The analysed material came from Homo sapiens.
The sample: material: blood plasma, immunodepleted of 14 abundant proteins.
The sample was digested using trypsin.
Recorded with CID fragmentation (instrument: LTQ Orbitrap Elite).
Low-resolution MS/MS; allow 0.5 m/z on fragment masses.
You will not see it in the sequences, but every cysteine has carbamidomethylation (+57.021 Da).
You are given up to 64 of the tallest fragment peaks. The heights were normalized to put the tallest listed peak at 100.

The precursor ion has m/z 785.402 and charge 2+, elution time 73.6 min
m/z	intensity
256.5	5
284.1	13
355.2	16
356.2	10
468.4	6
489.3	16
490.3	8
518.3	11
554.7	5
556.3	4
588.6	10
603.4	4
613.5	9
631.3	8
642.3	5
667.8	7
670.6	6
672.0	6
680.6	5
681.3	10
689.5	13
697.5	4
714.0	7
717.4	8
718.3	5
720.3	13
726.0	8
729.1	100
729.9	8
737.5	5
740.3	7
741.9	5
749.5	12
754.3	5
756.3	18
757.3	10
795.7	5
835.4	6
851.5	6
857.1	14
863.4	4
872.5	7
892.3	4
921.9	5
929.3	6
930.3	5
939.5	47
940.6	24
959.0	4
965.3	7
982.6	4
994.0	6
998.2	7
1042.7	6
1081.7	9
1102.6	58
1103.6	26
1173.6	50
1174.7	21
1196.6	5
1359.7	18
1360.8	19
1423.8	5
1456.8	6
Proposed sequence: IPWAYYSTVDQVK
ID confidence: 98%
Modified residues: none
Calculated monoisotopic mass: 1568.7875 Da
Bond coverage: 10 of 12
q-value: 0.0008
Protein match: Ceruloplasmin (CP, P00450)
Residues: 875-887
Species: Homo sapiens
Measured neutral mass: 1568.789 Da
Specificity: one end was not made by the enzyme
Peak labels: 468.4 b4, 489.3 y4, 603.4 a5, 631.3 b5, 680.6 y11++, 689.5 y6, 729.1 y12++, 863.4 b7-H2O, 939.5 y8, 940.6 y8 iso1, 982.6 b8, 1081.7 b9, 1102.6 y9, 1103.6 y9 iso1, 1173.6 y10, 1174.7 y10 iso1, 1196.6 b10, 1359.7 y11, 1360.8 y11 iso1, 1423.8 b12, 1456.8 y12